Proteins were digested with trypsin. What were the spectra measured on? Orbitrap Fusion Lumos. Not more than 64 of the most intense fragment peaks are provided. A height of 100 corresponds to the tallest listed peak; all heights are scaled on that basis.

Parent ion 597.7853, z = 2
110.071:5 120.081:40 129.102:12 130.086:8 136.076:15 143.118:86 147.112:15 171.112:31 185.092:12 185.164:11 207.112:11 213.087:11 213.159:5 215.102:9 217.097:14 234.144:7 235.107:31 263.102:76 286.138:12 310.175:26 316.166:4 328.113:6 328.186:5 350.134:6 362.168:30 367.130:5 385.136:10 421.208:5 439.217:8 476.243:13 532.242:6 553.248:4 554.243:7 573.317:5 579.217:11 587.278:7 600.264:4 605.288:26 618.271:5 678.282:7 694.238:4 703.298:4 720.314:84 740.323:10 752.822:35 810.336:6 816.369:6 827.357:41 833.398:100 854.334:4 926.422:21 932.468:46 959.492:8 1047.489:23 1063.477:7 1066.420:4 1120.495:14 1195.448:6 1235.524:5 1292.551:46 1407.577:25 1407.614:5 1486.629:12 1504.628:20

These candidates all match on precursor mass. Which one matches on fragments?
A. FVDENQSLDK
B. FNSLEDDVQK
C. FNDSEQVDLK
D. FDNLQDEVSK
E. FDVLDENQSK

Answer: E

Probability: 0.99
Fragment ions: 120.081: Imm-F | 129.102: y1-H2O | 130.086: y1-NH3 | 147.112: y1 | 185.164: VL-CO internal | 213.159: VL internal | 215.102: DV internal | 234.144: y2 | 235.107: a2 | 263.102: b2 | 328.186: DVL internal | 362.168: b3 | 476.243: y4 | 587.278: y5-H2O | 605.288: y5 | 720.314: y6 | 816.369: y7-NH3 | 833.398: y7 | 932.468: y8 | 1047.489: y9